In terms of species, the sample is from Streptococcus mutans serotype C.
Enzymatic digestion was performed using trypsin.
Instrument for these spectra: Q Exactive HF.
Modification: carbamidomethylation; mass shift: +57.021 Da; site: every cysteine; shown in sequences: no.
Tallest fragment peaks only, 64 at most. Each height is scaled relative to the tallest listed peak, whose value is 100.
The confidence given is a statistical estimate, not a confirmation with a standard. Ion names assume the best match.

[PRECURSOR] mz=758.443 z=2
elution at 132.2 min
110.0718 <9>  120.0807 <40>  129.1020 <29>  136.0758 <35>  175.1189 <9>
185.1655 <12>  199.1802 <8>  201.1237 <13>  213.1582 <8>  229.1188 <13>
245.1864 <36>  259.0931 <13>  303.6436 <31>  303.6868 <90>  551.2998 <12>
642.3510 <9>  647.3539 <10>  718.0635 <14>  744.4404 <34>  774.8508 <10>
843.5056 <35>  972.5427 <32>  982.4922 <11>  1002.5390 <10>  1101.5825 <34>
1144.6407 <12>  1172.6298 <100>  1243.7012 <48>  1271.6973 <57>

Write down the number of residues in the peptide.
Its length is 13 residues.

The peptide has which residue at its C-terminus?
Residue: leucine or isoleucine (L/I).

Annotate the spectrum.
120.0807 is imm F | 185.1655 is int(LV-CO) | 201.1237 is int(VE-CO) | 213.1582 is int(LV) | 229.1188 is int(VE) | 245.1864 is y2+ | 259.0931 is int(EE) | 551.2998 is b9++ | 744.4404 is b6+ | 843.5056 is b7+ | 972.5427 is b8+ | 1101.5825 is b9+ | 1144.6407 is a10+ | 1172.6298 is b10+ | 1243.7012 is a11+ | 1271.6973 is b11+

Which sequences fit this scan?
#1 FRLVEVVEEAVII (very high)

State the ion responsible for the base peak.
m/z: 1172.6298 | Ion: b10+ | Description: the first 10 residues (FRLVEVVEEA), charge 1+

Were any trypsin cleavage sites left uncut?
Cleavage was missed after R2, for a total of 1.

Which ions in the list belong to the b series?
b6, b7, b8, b9, b10 and b11.

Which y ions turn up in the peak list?
y2.